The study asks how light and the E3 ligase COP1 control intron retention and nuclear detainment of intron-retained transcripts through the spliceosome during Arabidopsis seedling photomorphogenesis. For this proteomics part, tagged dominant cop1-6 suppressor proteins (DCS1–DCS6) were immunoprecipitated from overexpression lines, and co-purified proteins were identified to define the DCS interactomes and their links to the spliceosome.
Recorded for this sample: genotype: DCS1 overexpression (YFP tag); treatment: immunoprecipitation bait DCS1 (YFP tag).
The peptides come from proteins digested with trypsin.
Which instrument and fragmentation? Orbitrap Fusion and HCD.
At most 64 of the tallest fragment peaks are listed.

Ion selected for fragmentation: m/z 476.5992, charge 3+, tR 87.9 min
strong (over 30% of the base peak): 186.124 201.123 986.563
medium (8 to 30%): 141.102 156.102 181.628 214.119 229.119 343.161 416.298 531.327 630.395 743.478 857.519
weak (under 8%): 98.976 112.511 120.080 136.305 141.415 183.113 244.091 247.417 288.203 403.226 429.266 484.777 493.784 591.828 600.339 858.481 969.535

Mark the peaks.
m/z 416.298: y3
m/z 531.327: y4
m/z 630.395: y5
m/z 743.478: y6
m/z 857.519: y7
m/z 429.266: y7++
m/z 986.563: y8
m/z 493.784: y8++
m/z 600.339: y10++
m/z 229.119: b2
m/z 343.161: b3
m/z 969.535: y8-NH3
m/z 484.777: y8-H2O++
m/z 591.828: y10-NH3++
m/z 201.123: a2
m/z 186.124: int NV-CO
m/z 214.119: int NV
m/z 244.091: int EN

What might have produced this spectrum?
DINVENLVDLRK [0.99]

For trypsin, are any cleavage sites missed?
Cleavage was missed after R11, for a total of 1.